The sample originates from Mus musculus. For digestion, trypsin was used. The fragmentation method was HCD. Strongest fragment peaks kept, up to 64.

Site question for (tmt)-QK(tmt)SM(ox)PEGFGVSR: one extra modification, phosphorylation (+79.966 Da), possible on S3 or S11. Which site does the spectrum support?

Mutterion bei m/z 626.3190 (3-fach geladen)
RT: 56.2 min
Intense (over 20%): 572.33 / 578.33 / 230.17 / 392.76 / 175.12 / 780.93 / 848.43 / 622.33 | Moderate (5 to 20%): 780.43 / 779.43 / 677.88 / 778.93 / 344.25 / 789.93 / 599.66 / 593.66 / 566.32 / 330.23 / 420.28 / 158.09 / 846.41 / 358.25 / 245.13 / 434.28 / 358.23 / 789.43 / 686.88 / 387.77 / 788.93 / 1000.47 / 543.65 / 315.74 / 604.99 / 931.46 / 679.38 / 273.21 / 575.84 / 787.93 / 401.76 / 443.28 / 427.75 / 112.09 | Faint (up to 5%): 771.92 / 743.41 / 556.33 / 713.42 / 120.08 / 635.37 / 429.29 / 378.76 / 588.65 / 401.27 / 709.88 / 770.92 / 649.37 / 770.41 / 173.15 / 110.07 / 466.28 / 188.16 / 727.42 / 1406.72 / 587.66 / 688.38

ion(s): y6 at 622.33 and y8 at 848.43 | fits: S3 | does not fit: S11. The modification is located at S3, i.e. (tmt)-QK(tmt)S(ph)M(ox)PEGFGVSR.

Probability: 99%
Identified fragments:
mz,ion
230.17,intact tag
392.76,b3-98^2+
175.12,y1
848.43,y8
622.33,y6
593.66,precursor-98^3+
330.23,a1
158.09,y1-17
358.25,b2^2+
245.13,y2-17
358.23,b1
604.99,precursor-64^3+
931.46,y9-64
112.09,imm(R-17)
120.08,imm(F)
709.88,b9-98^2+
466.28,b4-98^2+